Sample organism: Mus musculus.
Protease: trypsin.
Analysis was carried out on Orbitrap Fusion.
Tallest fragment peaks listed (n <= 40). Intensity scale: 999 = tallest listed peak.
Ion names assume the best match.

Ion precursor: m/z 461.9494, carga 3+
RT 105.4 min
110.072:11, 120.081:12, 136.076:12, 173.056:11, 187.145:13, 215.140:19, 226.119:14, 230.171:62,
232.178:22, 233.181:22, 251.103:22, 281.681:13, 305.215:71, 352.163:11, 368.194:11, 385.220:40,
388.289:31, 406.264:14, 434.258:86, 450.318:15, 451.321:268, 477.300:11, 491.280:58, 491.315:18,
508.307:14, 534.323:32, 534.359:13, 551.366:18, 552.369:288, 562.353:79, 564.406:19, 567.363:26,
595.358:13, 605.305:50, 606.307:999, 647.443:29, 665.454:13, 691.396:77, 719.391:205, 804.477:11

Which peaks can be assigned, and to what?
451.321	y1 +K(tmtpro)
552.369	y2 +T
665.454	y3 +L
434.258	b1 +(tmtpro)-E
491.280	b2 +G
606.307	b3 +D
719.391	b4 +L
534.359	y2-H2O
647.443	y3-H2O
406.264	a1
691.396	a4
173.056	int. GD
187.145	int. LT-CO
215.140	int. LT
305.215	tag ion

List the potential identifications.
(tmtpro)-EGDLLTK(tmtpro)
Confidence: confident

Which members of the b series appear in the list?
b1, b2, b3 and b4.